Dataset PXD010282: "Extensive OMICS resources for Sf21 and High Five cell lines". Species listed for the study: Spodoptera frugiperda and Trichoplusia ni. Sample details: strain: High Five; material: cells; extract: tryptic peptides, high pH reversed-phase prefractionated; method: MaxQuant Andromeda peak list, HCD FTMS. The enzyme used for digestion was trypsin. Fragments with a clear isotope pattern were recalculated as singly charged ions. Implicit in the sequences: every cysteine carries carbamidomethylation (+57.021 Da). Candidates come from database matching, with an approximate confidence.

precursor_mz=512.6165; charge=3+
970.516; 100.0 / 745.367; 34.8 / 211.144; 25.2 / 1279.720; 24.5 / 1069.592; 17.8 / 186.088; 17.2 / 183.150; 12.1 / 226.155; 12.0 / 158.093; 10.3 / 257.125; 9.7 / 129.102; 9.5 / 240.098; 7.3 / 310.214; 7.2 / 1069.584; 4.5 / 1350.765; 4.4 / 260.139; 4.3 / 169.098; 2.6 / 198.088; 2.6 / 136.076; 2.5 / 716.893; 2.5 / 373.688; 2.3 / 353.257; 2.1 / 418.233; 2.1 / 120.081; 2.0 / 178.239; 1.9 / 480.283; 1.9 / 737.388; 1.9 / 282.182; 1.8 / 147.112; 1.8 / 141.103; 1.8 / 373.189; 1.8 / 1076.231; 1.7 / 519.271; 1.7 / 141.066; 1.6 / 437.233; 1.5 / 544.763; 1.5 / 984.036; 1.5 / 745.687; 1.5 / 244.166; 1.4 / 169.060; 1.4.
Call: NAAPIVPKPEACIR
Match probability: 99%
PTMs: only the fixed ones | Precursor error: -0.9 ppm | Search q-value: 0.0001 | Neutral mass: 1534.828 Da | Order taken from the database: N1-A2, P4-I5, P9-E10, A11-R14
Interpreted peaks: 970.516 = y8, 745.367 = y6, 211.144 = int. PI, 1279.720 = y11, 186.088 = b2, 183.150 = int. PI-CO, 226.155 = int. PK, 158.093 = a2, 257.125 = b3, 240.098 = b3-NH3, 310.214 = int. PIV, 1069.584 = y9, 1350.765 = y12, 260.139 = y4²⁺, 169.098 = int. AP, 282.182 = int. API, 141.103 = int. AP-CO, 373.189 = y6²⁺, 519.271 = y4, 437.233 = y7²⁺, 169.060 = b2-NH3